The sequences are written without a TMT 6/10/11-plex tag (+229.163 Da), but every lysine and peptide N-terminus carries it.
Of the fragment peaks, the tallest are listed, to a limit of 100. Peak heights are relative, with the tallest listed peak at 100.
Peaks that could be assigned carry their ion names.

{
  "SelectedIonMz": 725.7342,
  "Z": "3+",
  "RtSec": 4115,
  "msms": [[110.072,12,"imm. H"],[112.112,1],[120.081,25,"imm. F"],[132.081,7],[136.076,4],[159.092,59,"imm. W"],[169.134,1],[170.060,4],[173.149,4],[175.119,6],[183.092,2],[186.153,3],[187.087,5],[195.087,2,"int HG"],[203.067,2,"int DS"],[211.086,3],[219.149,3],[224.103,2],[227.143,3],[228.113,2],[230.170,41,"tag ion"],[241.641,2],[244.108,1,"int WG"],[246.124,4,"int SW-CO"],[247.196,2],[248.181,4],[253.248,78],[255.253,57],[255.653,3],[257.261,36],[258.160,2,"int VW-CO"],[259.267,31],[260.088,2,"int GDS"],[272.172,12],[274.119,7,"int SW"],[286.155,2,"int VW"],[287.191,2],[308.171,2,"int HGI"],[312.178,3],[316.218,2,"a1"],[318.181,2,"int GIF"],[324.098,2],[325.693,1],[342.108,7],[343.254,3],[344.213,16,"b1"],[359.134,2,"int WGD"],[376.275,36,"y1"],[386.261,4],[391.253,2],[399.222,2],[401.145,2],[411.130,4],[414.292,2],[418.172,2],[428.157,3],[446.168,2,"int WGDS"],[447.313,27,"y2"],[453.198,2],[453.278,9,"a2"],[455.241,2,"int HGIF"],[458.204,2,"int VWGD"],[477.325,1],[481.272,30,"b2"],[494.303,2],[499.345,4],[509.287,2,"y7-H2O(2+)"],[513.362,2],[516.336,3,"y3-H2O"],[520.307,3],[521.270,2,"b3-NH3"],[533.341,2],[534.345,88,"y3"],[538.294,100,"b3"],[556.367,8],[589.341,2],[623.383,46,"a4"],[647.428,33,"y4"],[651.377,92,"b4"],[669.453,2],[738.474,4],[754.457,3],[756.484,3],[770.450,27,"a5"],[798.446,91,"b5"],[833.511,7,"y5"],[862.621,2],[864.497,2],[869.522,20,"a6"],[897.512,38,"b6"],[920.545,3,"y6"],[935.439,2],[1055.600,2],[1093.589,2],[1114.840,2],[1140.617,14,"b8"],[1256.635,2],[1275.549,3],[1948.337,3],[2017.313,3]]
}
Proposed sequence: NHGIFVWGDSWISAK (prob. 99%)
Monoisotopic mass: 2174.1679 Da
Mass error: +5.9 ppm
Bond coverage: 13 of 14
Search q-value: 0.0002
Protein's organism: Pisum sativum
Precursor neutral mass: 2174.181 Da

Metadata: Sample from Lathyrus oleraceus subsp. oleraceus. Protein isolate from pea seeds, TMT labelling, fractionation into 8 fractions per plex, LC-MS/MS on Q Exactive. The sample: material: seed protein isolate. The protease used was trypsin. Analysis was carried out on Q Exactive.